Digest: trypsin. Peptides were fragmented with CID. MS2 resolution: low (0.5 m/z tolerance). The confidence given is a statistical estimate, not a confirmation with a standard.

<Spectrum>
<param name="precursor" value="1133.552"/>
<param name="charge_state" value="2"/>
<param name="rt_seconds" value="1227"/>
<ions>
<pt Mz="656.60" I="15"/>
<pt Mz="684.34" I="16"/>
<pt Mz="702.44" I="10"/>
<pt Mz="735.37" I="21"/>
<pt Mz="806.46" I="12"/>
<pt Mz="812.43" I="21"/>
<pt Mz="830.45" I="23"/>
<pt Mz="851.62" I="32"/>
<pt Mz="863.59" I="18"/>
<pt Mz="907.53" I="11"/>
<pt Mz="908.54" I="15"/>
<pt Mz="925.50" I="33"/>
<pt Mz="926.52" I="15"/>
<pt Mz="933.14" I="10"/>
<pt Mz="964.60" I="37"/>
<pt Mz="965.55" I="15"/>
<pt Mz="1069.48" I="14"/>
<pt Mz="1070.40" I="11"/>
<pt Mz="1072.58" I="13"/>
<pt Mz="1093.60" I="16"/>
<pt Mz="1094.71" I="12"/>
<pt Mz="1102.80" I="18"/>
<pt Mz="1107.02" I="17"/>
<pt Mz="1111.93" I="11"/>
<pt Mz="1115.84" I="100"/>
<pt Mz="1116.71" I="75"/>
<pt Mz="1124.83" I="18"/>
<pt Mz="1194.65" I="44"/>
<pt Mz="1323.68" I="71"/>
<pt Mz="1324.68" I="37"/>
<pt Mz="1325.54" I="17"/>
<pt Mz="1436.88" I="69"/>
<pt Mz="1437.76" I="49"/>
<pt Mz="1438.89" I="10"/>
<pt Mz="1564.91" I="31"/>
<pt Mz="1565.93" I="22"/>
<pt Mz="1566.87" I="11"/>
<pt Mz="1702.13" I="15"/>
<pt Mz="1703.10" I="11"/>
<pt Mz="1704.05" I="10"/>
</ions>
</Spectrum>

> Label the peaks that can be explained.
1323.68	y13
1436.88	y14
1437.76	y14 iso1
1194.65	y12
964.60	y10
1324.68	y13 iso1
925.50	b8-H2O
851.62	y16(2+)
1564.91	y15
830.45	b7
1565.93	y15 iso1
812.43	b7-H2O
735.37	y7
1124.83	precursor-H2O(2+)
863.59	y9
1093.60	y11
684.34	b6-H2O
965.55	y10 iso1
1702.13	y16
1072.58	b9
806.46	y8
1094.71	y11 iso1
1703.10	y16 iso1
933.14	y17(2+)
702.44	b6

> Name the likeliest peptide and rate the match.
EGNTYHKIETETGASTATISR
Match confidence: near certain, 99%

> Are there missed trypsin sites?
1 missed, following K7.